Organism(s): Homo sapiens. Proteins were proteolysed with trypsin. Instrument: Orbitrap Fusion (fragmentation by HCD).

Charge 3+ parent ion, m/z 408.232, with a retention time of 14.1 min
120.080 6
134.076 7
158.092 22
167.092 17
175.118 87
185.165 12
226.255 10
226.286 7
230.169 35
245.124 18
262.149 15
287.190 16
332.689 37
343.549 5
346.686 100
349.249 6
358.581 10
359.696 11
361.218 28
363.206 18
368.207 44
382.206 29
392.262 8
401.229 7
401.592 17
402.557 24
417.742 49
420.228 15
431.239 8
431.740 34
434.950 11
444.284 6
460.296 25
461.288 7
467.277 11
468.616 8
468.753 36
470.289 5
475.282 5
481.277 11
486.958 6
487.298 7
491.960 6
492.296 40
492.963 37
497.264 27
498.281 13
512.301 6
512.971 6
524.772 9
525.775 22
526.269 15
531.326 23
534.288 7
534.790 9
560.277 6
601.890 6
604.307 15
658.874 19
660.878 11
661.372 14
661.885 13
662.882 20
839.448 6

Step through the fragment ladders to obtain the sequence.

A neutral mass of 1221.674 Da follows from the precursor at m/z 408.232 with charge 3+.

y ions read from the C-terminal end; the starting point is water plus a proton (19.018):
y1 175.118: +156.100 = R
y2 262.149: +87.031 = S
y3 361.218: +99.069 = V
y5 531.326: +170.108 = a gap that could be A + V, or G + L/I
y ion 839.448: +308.122 = a gap, not read here
MH+ - last y ion: 383.23 = a gap that could be G + P, after taking off the terminal +229.16

Series: b; read from: N-terminus; start: a proton (1.007):
b1 287.190: +286.183 = G with the terminal +229.16
b3 498.281: +211.091 = a gap that could be N + P

Given the precursor mass, the b ion at 287.190 and the y ion at 839.448 break bonds that are 97.05 apart: P
Given the precursor mass, the b ion at 498.281 and the y ion at 839.448 break bonds that are 114.04 apart: N
Given the precursor mass, the b ion at 498.281 and the y ion at 531.326 break bonds that are 194.08 apart: H(+57.02)

Result: (+229.16)-GPNH(+57.02)[170.108]VSR, incomplete where a mass is shown.

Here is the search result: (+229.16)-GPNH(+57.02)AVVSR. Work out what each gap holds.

Gap 170.108 -> AV (170.106)
Whole peptide: calculated 1221.678 Da, measured 1221.674.

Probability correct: 90%
Peak annotations: 158.092 -> y1-NH3 | 175.118 -> y1 | 230.169 -> intact tag | 245.124 -> y2-NH3 | 262.149 -> y2 | 287.190 -> b1 | 346.686 -> b4++ | 361.218 -> y3 | 363.206 -> y6++ | 382.206 -> b5++ | 402.557 -> p-NH3+++ | 420.228 -> y7++ | 431.740 -> b6++ | 468.753 -> y8++ | 470.289 -> a3 | 481.277 -> b7++ | 498.281 -> b3 | 531.326 -> y5 | 839.448 -> y7